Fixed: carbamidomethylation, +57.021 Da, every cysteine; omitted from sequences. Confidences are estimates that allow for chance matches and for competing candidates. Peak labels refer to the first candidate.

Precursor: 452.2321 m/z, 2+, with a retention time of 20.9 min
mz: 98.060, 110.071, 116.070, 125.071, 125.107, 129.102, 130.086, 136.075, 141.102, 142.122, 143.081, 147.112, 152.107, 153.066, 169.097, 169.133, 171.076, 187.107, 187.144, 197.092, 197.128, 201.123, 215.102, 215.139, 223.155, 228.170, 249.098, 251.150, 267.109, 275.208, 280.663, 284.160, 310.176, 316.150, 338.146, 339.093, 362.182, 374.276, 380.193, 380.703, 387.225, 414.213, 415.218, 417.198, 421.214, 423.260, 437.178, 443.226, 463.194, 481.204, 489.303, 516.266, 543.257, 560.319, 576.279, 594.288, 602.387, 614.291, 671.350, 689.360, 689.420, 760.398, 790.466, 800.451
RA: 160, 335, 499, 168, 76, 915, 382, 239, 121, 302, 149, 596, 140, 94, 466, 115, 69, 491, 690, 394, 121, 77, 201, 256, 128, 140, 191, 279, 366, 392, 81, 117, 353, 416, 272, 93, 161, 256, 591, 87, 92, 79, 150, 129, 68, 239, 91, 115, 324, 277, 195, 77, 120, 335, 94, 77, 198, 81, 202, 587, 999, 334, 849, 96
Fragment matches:
- 147.112: y1
- 310.176: y2
- 423.260: y3
- 560.319: y4
- 280.663: y4++
- 689.360: y5
- 760.398: y6
- 380.703: y6++
- 215.102: b2
- 481.204: b4
- 594.288: b5
- 129.102: y1-H2O
- 130.086: y1-NH3
- 671.350: y5-H2O
- 197.092: b2-H2O
- 463.194: b4-H2O
- 576.279: b5-H2O
- 116.070: a1
- 187.107: a2
- 316.150: a3
- 443.226: parent-H2O++
- 338.146: internal-AEH
- 362.182: internal-EHL-H2O
- 380.193: internal-EHL
- 414.213: internal-HLY
- 543.257: internal-EHLY
- 110.071: imm(H)
- 136.075: imm(Y)
Call: [Acetyl]-TAEHLYK (90%)
Modified residues: acetylation on the N-terminus
Precursor mass error: -0.1 ppm
Explained intensity: 52%
Order not fixed by the main ion series: none

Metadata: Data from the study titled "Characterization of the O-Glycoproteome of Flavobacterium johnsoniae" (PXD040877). Derived from Flavobacterium johnsoniae UW101. Sample details: strain: UW101; extract: SDS-PAGE gel bands, trypsin digest. Enzymatic digestion was performed using trypsin. Measured on Orbitrap Fusion Lumos.